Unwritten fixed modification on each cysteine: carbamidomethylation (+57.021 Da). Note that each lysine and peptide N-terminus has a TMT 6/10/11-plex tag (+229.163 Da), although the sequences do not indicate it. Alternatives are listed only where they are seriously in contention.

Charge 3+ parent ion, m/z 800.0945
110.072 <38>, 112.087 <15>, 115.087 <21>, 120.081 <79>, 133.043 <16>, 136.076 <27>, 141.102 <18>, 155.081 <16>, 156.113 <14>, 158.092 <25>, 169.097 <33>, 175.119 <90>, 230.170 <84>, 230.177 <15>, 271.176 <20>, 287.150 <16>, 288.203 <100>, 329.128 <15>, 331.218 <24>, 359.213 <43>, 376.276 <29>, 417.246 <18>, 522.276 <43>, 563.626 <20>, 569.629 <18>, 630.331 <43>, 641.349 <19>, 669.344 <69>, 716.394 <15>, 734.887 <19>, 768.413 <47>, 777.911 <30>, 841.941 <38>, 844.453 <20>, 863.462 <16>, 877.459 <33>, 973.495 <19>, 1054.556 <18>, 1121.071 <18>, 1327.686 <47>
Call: EYFVFRPGSIEQAVEEIR
Probability: 99%
Lower-ranked matches: none in contention
PTMs: only the fixed ones | Molecular formula: C107[13C]4H169N26[15N]O32 | Theoretical neutral mass: 2397.2532 Da | Bonds covered: 12 of 17 | Protein: Tumor protein p63-regulated gene 1-like protein (TPRG1L, Q5T0D9) | Protein positions: 62-79 | Precursor neutral mass: 2397.262 Da | Order not fixed by the main ion series: F5-R6, P7-I10, V14-E15
Peak annotations: 112.087 -> immonium R-NH3, 120.081 -> immonium F, 136.076 -> immonium Y, 155.081 -> int. PG, 158.092 -> y1-NH3, 175.119 -> y1, 230.170 -> intact tag, 271.176 -> y2-NH3, 288.203 -> y2, 331.218 -> a1, 359.213 -> b1, 417.246 -> y3, 522.276 -> b2, 641.349 -> a3, 669.344 -> b3, 716.394 -> y6, 768.413 -> b4, 777.911 -> b11(2+), 841.941 -> b12(2+), 844.453 -> y7, 877.459 -> b13(2+), 973.495 -> y8, 1054.556 -> b6-NH3, 1327.686 -> y12

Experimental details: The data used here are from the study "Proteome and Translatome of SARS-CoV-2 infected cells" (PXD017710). The sample originates from Homo sapiens. Experimental condition: run type: fraction series; material: cells; fraction: 4. Protein cleavage by trypsin. Tandem mass spectra were obtained on Q Exactive HF by means of HCD fragmentation.